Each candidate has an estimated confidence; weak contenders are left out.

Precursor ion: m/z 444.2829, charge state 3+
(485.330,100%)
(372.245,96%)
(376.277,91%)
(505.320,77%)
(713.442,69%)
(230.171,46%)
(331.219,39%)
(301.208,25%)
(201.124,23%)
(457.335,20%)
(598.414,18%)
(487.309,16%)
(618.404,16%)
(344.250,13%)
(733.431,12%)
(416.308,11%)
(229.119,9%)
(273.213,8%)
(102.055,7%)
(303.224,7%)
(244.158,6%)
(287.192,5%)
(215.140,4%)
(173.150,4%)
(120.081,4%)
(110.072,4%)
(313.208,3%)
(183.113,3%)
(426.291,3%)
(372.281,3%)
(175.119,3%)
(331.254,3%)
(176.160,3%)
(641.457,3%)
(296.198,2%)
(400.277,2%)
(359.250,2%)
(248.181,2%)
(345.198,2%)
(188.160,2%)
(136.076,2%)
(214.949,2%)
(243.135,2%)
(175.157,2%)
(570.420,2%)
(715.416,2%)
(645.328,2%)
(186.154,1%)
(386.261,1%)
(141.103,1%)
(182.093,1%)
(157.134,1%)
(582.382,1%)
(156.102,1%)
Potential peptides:
* (tmt)-AAILDLEK(tmt) 0.99
Mods: a TMT 6/10/11-plex tag on the N-terminus and a TMT 6/10/11-plex tag on K8
Elemental formula: C55[13C]8H109N11[15N]2O17
Precursor mass error: -0.4 ppm
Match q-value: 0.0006
Neutral mass: 1329.827 Da
Order taken from the database: none
Fragment assignments:
(485.330,100%) = b3+
(372.245,96%) = b2+
(376.277,91%) = y1+
(505.320,77%) = y2+
(713.442,69%) = b5+
(230.171,46%) = tag ion
(331.219,39%) = n/a
(301.208,25%) = b1+
(201.124,23%) = LD-CO internal
(457.335,20%) = a3+
(598.414,18%) = b4+
(487.309,16%) = y2-H2O+
(618.404,16%) = y3+
(344.250,13%) = a2+
(733.431,12%) = y4+
(416.308,11%) = n/a
(229.119,9%) = LD internal
(273.213,8%) = a1+
(102.055,7%) = imm(E)
(303.224,7%) = n/a
(244.158,6%) = y2-H2O++
(287.192,5%) = n/a
(215.140,4%) = LE-CO internal
(173.150,4%) = n/a
(120.081,4%) = n/a
(110.072,4%) = n/a
(313.208,3%) = n/a
(183.113,3%) = n/a
(426.291,3%) = n/a
(372.281,3%) = n/a
(175.119,3%) = n/a
(331.254,3%) = n/a
(176.160,3%) = n/a
(641.457,3%) = n/a
(296.198,2%) = n/a
(400.277,2%) = n/a
(359.250,2%) = y1-NH3+
(248.181,2%) = n/a
(345.198,2%) = n/a
(188.160,2%) = n/a
(136.076,2%) = n/a
(214.949,2%) = n/a
(243.135,2%) = LE internal
(175.157,2%) = n/a
(570.420,2%) = a4+
(715.416,2%) = y4-H2O+
(645.328,2%) = n/a
(186.154,1%) = n/a
(386.261,1%) = n/a
(141.103,1%) = n/a
(182.093,1%) = n/a
(157.134,1%) = n/a
(582.382,1%) = n/a
(156.102,1%) = n/a

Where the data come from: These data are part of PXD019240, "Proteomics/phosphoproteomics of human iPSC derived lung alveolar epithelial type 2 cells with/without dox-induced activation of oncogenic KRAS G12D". Species of origin: Homo sapiens. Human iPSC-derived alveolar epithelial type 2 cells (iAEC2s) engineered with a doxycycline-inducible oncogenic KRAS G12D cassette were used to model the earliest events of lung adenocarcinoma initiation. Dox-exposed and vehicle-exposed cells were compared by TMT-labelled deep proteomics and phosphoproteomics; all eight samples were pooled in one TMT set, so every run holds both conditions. Recorded for this sample: strain: iPSC line with NKX2-1 GFP and SFTPC tdTomato reporters; material: iPSC-derived alveolar epithelial type 2 cells; genotype: doxycycline-inducible KRAS G12D in AAVS1; extract: whole proteome; tmt mix: doxycycline vs vehicle. Cleavage enzyme: trypsin. Instrument = Q Exactive HF-X. Fragments with a clear isotope pattern were recalculated as singly charged ions.